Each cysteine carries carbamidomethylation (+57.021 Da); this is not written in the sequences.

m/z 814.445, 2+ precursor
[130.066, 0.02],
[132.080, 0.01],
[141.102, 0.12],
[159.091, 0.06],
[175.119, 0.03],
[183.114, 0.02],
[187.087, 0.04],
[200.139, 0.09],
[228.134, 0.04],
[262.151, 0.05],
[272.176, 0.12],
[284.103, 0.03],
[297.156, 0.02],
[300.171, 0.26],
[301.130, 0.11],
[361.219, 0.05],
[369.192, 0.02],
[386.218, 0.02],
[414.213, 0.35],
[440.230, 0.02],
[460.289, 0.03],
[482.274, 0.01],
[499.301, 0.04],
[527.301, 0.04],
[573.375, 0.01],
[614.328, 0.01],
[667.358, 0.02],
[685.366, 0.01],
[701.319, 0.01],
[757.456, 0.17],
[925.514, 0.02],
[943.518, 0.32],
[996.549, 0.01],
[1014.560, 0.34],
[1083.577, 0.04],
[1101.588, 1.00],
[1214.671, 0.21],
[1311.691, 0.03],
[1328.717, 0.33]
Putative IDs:
#1 LWNISAEGPSLVVSR, near certain, 99%
Calculated monoisotopic mass: 1626.8730 Da; Bonds covered: 11 of 14; Protein's organism: Sordaria macrospora; Observed mass: 1626.875 Da
Peak annotations: {"Imm-W": 159.091, "y1": 175.119, "NI-CO internal": 200.139, "NI internal": 228.134, "y2": 262.151, "a2": 272.176, "b2": 300.171, "WN internal": 301.130, "y3": 361.219, "a3": 386.218, "b3": 414.213, "y4": 460.289, "a4": 499.301, "b4": 527.301, "y5": 573.375, "b5": 614.328, "b6-H2O": 667.358, "b6": 685.366, "y7": 757.456, "y9-H2O": 925.514, "y9": 943.518, "y10-H2O": 996.549, "y10": 1014.560, "y11-H2O": 1083.577, "y11": 1101.588, "y12": 1214.671, "y13-NH3": 1311.691, "y13": 1328.717}

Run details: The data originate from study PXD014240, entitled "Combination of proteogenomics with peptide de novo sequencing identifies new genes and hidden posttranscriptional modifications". Organism: Sordaria macrospora. Mycelium ground in liquid nitrogen, buffer extraction, ethanol precipitation, trypsin or GluC digestion; fractionated peptides on Ultimate 3000 nanoLC with Q Exactive HF, or unfractionated on Orbitrap Fusion Lumos for label-free quantification and PRM; PEAKS searches. Sample conditions: strain: R19027 (wild type); genotype: wild type; genome: PRJNA391581; material: mycelium; time: 7 days; medium: BMM liquid medium; method: trypsin digestion, pH 8. Digestion of the proteins employed trypsin.